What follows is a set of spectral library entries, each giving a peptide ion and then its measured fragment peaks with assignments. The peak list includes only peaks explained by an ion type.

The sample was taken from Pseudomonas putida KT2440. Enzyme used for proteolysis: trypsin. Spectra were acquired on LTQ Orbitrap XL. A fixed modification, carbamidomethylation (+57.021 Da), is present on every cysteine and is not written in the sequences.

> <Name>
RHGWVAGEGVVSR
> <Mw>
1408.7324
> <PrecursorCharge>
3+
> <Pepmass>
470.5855
110.071 (100%) = imm(H)
703.377 (99%) = y7
537.267 (72%) = b4
269.137 (63%) = b4++
517.306 (59%) = y5
262.151 (56%) = y2
774.411 (49%) = y8
175.118 (36%) = y1
361.217 (30%) = y3
Probability correct: 0.99

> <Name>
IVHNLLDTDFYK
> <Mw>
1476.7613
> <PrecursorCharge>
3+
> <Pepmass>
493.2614
136.075 (100%) = imm(Y)
120.081 (52%) = imm(F)
577.344 (38%) = b5
788.346 (31%) = y6
110.071 (30%) = imm(H)
464.261 (28%) = b4
129.102 (19%) = y1-H2O
237.134 (16%) = int. VH
310.176 (13%) = y2
147.112 (11%) = y1
673.318 (7%) = y5
332.110 (6%) = int. DTD
457.244 (3%) = y3
Probability correct: 0.99

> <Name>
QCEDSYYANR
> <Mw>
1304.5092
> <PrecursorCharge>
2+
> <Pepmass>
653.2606
644.253 (100%) = p-H2O++
523.260 (43%) = y4
773.353 (37%) = y6
272.069 (28%) = b2-NH3
175.119 (22%) = y1
888.383 (22%) = y7
360.197 (22%) = y3
1017.427 (22%) = y8
686.328 (13%) = y5
Probability correct: 0.99

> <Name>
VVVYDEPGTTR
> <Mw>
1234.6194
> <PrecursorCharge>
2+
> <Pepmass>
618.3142
199.143 (100%) = b2
171.148 (93%) = a2
938.416 (56%) = y8
1037.484 (54%) = y9
531.287 (49%) = y5
775.353 (42%) = y7
660.328 (32%) = y6
235.143 (18%) = int. VY-CO
298.212 (14%) = b3
136.075 (9%) = imm(Y)
263.138 (2%) = int. VY
Probability correct: 0.99